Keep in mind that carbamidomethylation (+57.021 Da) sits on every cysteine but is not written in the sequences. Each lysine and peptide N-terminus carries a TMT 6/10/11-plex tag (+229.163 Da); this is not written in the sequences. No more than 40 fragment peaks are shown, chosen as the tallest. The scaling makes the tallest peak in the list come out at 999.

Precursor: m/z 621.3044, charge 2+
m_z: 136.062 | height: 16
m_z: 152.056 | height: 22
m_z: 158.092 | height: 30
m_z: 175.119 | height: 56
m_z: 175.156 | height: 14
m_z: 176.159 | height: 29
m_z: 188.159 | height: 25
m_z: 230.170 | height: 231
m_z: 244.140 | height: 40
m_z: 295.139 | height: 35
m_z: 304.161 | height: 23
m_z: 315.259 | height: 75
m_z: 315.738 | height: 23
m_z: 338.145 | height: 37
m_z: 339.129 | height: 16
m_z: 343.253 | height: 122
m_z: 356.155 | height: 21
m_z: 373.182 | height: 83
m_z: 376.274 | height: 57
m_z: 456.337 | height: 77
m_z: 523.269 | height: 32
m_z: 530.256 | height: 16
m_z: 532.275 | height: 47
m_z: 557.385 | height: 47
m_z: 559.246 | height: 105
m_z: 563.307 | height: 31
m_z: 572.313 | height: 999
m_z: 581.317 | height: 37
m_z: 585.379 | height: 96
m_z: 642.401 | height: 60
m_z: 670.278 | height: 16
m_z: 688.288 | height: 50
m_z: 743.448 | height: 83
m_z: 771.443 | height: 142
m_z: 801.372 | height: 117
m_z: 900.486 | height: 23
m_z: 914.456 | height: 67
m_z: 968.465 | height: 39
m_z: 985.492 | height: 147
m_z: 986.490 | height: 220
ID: LLEGEES[Phospho]R (99%)
Monoisotopic mass: 1240.5903 Da; Error: +3.1 ppm; Explained intensity: 72%; Bond coverage: 7 of 7; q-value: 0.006; Residues whose order the peaks leave open: none
Ions assigned:
175.119 y1
343.253 b1
456.337 b2
585.379 b3
642.401 b4
771.443 b5
900.486 b6
158.092 y1-17
244.140 y2-98
373.182 y3-98
559.246 y5-98
688.288 y6-98
801.372 y7-98
315.259 a1
557.385 a3
743.448 a5
572.313 prec-98^2+
230.170 tag ion

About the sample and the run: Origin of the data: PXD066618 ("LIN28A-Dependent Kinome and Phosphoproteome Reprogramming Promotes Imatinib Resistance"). Taxonomy: Homo sapiens. SP3 cleanup, LysC/trypsin digestion, TMT-11plex labelling with pervanadate-treated pTyr booster channel; SH2-superbinder pTyr enrichment then Ti4+-IMAC pSer/pThr enrichment; high-pH reversed-phase fractionation; nanoLC C18 on a Q Exactive Plus in DDA mode. Conditions of this sample: material: cells; medium: IMDM with GlutaMAX and 10% fetal bovine serum; extract: pSer/pThr phosphopeptides (Ti4+-IMAC). Peptides were produced with trypsin as the protease. MS/MS on Q Exactive Plus, fragmentation by HCD.